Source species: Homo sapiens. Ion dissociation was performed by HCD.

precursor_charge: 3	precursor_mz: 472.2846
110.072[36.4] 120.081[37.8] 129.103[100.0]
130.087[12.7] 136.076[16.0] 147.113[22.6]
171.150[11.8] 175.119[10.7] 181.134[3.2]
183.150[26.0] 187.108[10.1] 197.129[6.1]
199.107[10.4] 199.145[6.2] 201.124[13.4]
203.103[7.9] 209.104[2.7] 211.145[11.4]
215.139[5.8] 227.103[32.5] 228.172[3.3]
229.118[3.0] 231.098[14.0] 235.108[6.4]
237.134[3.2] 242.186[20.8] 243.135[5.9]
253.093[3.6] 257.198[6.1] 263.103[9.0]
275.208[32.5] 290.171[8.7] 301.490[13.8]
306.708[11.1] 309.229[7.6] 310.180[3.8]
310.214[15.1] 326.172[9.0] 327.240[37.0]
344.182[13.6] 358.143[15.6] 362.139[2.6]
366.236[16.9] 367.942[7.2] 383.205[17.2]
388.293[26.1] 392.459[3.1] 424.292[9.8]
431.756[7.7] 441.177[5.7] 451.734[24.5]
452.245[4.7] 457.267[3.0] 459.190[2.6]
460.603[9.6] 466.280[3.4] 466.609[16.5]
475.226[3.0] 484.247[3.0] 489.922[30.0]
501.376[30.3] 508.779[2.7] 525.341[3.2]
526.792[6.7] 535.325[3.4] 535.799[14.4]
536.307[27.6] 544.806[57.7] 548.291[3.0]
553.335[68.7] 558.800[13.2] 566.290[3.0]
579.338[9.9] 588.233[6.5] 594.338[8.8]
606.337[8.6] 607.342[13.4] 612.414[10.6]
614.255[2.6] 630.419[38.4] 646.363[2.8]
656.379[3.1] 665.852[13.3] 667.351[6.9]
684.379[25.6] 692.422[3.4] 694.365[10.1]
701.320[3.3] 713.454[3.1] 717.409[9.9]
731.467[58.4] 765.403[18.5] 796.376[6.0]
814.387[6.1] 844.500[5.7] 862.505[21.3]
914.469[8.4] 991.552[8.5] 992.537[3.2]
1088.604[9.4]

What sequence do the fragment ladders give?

The precursor at m/z 472.2846 with charge 3+ has a neutral mass of 1413.832 Da.

y-ion series, C-terminus onward, starting at 19.018 (water plus a proton):
y1 147.113: +128.095 = K
y2 275.208: +128.095 = K
y3 388.293: +113.085 = L/I
y4 501.376: +113.083 = L/I
y5 630.419: +129.043 = E
y6 731.467: +101.048 = T
y7 862.505: +131.038 = M
y8 991.552: +129.047 = E
y9 1088.604: +97.052 = P
Gap between the last y ion and the whole peptide (MH+): 326.24 = a gap (residues unknown)

b ions read from the N-terminal end; the starting point is a proton (1.007):
b2 228.172: +227.165 = maybe K + V; order not shown
b3 327.240: +99.068 = V
b4 424.292: +97.052 = P
b5 553.335: +129.043 = E
b6 684.379: +131.044 = M
b8 914.469: +230.090 = maybe E + T, or M + V; order not shown

That gives [227.165 Da]VPEMTELLKK; these steps do not settle the rest. L = Leu or Ile.

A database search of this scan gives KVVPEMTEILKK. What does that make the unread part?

Gap 227.165 -> KV (227.163)
Total: 1413.827 Da calculated, 1413.832 Da from the precursor.

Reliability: high, 99%
Matched peaks: y1-H2O = 129.10; b5 = 553.34; y6 = 731.47; y9²⁺ = 544.81; y5 = 630.42; b3 = 327.24; internal PE = 227.10; y2 = 275.21; y4 = 501.38; b5-NH3 = 536.31; y3 = 388.29; b6 = 684.38; y1 = 147.11; y7 = 862.51; internal LK = 242.19; y6²⁺ = 366.24; precursor-NH3³⁺ = 466.61; internal PEM = 358.14; b3-NH3 = 310.21; y9-H2O²⁺ = 535.80; internal TE = 231.10; internal TEI = 344.18; y1-NH3 = 130.09; internal VV-CO = 171.15; b2-NH3 = 211.15; y5-H2O²⁺ = 306.71; y5-H2O = 612.41; internal PE-CO = 199.11; b4 = 424.29; y9 = 1088.60; internal VPE = 326.17; y10²⁺ = 594.34; y8 = 991.55; b8 = 914.47; internal TE-CO = 203.10; y7²⁺ = 431.76; b3-H2O = 309.23; b6-NH3 = 667.35; internal PEMTE = 588.23; internal VV = 199.15; internal VP = 197.13; y2-H2O = 257.20; internal EI = 243.14; internal EI-CO = 215.14; y7-H2O = 844.50; precursor-H2O³⁺ = 466.28; b5-H2O = 535.33; b2 = 228.17; internal PEMTEI = 701.32; a5 = 525.34; a6 = 656.38; y6-H2O = 713.45; internal TEIL = 457.27; internal MTEI = 475.23; internal PEMT = 459.19; internal EMT = 362.14